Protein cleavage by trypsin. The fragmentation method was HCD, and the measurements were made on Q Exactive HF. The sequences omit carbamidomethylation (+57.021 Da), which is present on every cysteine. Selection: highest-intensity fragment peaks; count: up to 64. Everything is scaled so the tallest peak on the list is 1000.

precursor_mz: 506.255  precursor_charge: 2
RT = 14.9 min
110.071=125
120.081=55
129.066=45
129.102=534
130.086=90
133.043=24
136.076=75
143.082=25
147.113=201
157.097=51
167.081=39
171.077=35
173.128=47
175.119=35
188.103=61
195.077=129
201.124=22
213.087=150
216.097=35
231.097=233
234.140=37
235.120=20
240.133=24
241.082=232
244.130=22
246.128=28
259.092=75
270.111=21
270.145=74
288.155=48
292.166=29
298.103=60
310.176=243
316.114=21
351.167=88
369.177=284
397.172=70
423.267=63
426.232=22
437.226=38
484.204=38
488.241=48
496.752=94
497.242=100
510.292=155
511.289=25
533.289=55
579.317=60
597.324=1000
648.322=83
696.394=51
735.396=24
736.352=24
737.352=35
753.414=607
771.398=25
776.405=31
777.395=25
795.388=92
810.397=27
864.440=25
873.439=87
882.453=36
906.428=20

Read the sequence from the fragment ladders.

Precursor m/z 506.255, charge 2+, neutral mass 1010.495 Da.

y ladder from the C-terminus, baseline water + proton = 19.018:
y1 147.113: +128.095 = K
y2 310.176: +163.063 = Y
y4 510.292: +200.116 = a gap that fits L/I + S, or T + V (order open)
y5 597.324: +87.032 = S
y6 696.394: +99.070 = V
y7 753.414: +57.020 = G
y8 882.453: +129.039 = E
How far from the last y ion to MH+? 129.05 = E

b ions, from the N-terminus, starting at a proton (1.007):
b2 259.092: +258.085 = possibly E + E
b3 316.114: +57.022 = G

Partial sequence: EEGVS[200.116 Da]YK.

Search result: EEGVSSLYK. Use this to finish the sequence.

200.116 Da is SL, whose residues add up to 200.116.
Peptide mass: 1010.492 Da (calculated).

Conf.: high, 99%
Fragment matches: 147.113: y1 | 310.176: y2 | 510.292: y4 | 597.324: y5 | 696.394: y6 | 753.414: y7 | 882.453: y8 | 259.092: b2 | 316.114: b3 | 129.102: y1-H2O | 130.086: y1-NH3 | 292.166: y2-H2O | 579.317: y5-H2O | 864.440: y8-H2O | 241.082: b2-H2O | 298.103: b3-H2O | 397.172: b4-H2O | 484.204: b5-H2O | 231.097: a2 | 157.097: internal GV | 173.128: internal SL-CO | 201.124: internal SL | 244.130: internal GVS | 270.145: internal SSL-H2O | 288.155: internal SSL | 136.076: imm. Y